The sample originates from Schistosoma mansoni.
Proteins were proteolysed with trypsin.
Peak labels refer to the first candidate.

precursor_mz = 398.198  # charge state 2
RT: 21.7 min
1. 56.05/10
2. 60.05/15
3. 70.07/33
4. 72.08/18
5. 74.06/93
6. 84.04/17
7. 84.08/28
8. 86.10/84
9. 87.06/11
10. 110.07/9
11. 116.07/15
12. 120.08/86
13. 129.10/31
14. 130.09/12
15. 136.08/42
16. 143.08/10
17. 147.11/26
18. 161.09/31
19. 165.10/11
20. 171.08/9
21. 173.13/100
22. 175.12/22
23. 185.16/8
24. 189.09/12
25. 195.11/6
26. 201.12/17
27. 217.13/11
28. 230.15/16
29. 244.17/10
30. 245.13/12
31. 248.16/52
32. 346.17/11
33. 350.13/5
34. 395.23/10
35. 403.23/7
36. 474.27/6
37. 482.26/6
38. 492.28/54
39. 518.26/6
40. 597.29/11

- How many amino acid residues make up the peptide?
  7 residues.

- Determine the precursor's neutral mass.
  Result 794.381 Da; calc: (m/z − 1.00728) × 2.

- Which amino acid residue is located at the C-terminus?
  Lysine, symbol K.

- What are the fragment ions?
  y1+ +K at 147.11, y2+ +T at 248.16, y3+ +F at 395.23, y4+ +P at 492.28, b2+ +TS at 189.09, y1-H2O+ at 129.10, y1-NH3+ at 130.09, y2-H2O+ at 230.15, y4-H2O+ at 474.27, b2-H2O+ at 171.08, a1+ at 74.06, a2+ at 161.09, int(PF-CO) at 217.13, int(PF) at 245.13, int(PFT) at 346.17, imm S at 60.05, imm P at 70.07, imm K-NH3 at 84.08, imm F at 120.08

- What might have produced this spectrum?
  TSDPFTK
Est. probability: 99%

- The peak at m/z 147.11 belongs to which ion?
  m/z 147.11 is y1+: the last residue (K), charge 1+.

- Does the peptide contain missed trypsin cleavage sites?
  It has none.

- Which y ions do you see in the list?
  y1, y2, y3 and y4.